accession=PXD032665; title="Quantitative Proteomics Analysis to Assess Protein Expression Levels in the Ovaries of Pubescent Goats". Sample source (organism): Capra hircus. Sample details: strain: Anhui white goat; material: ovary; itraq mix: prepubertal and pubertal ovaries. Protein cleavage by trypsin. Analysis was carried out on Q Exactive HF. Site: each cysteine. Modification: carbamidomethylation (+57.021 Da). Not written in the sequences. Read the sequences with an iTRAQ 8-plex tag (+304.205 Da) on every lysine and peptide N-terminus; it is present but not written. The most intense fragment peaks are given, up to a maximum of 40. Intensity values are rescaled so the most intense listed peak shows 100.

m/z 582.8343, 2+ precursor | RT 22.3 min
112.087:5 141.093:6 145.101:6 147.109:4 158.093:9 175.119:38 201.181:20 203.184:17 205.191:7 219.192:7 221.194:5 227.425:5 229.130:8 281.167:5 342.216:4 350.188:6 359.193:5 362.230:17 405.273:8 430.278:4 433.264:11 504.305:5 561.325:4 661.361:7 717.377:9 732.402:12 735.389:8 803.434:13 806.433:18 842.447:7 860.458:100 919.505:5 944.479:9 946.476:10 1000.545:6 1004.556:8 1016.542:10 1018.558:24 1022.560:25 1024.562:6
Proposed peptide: GAAGSSALAR 0.99
Molecular formula: C41[13C]7H85N16[15N]O16; Matched intensity: 39%; Bond coverage: 8 of 9; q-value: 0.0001
What each peak is: 175.119 y1 | 430.278 y4 | 661.361 y7 | 732.402 y8 | 803.434 y9 | 362.230 b1 | 433.264 b2 | 504.305 b3 | 561.325 b4 | 735.389 b6 | 806.433 b7 | 919.505 b8 | 158.093 y1-NH3 | 229.130 y2-NH3 | 342.216 y3-NH3 | 717.377 b6-H2O | 405.273 a2 | 359.193 int SSAL | 112.087 imm R-NH3